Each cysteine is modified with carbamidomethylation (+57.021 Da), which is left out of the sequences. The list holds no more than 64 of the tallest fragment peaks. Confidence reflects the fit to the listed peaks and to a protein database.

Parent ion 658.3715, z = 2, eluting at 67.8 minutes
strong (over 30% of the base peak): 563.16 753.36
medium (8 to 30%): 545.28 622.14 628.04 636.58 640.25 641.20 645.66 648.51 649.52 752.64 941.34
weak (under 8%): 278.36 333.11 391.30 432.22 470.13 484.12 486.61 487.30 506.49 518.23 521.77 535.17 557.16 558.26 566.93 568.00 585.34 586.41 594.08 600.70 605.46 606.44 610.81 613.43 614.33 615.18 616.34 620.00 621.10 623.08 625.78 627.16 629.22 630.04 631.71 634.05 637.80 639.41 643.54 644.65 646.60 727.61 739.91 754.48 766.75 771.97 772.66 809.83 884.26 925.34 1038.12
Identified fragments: y3+ at 391.30; b6-H2O+ at 545.28; b6+ at 563.16; precursor-H2O++ at 649.52; y7+ at 753.36; y7+ isotope at 754.48; y8+ at 884.26; b10+ at 925.34; y9+ at 941.34
Putative peptide: AGFVGMPPPALPR[Label:13C(6)]
Confidence: 0.98
Mods: a heavy SILAC label on R13
Molecular formula: C55[13C]6H96N16O14S
Monoisotopic mass: 1314.7214 Da
Mass error: +5.4 ppm
From protein: Rho guanine nucleotide exchange factor 2 (Arhgef2, Q60875)
Location: 627-639
Organism: Mus musculus
Stretches of unproven order: A1-V4, P7-A10, L11-R13

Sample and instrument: Organism(s): Mus musculus. Sample details: strain: TtT/GF; material: cultured cells; silac mix: vehicle (light) and SB431542 TGFβ receptor I inhibitor (heavy); fraction: fraction 24. Proteolysis: trypsin. Source instrument: LTQ Orbitrap. The fragment scans are low resolution (about ±0.5 m/z).